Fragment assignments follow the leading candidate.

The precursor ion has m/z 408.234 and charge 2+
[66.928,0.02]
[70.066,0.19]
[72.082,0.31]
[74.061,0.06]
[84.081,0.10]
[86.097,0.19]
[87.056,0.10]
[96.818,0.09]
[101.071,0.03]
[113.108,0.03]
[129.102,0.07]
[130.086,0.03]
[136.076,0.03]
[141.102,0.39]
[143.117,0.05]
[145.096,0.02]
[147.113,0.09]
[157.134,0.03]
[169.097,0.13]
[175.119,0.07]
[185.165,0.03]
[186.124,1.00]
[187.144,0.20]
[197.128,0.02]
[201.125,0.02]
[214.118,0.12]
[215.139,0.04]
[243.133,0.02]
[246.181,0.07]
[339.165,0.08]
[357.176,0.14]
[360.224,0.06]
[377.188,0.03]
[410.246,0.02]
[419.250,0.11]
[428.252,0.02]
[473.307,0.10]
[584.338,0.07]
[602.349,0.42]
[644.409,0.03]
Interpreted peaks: imm(V) 72.08; imm(K-NH3) 84.08; imm(L/I) 86.10; a1 87.06; y1-H2O 129.10; y1-NH3 130.09; y1 147.11; a2 186.12; b2 214.12; int(EL-CO) 215.14; int(EL) 243.13; y2 246.18; int(ELN-H2O) 339.17; int(ELN) 357.18; y3 360.22; y4 473.31; y5-H2O 584.34; y5 602.35
Interpretation: (+57.02)-GVELNVK
Posterior probability: 0.60
Next best: something unlisted, probability 0.40
Neutral mass: 814.453 Da

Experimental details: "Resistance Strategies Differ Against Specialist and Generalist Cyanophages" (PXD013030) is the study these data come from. Sample conditions: organism: Synechococcus; treatment: cyanophage infection. For digestion, trypsin was used. Tandem mass spectra were obtained on Q Exactive by means of HCD fragmentation.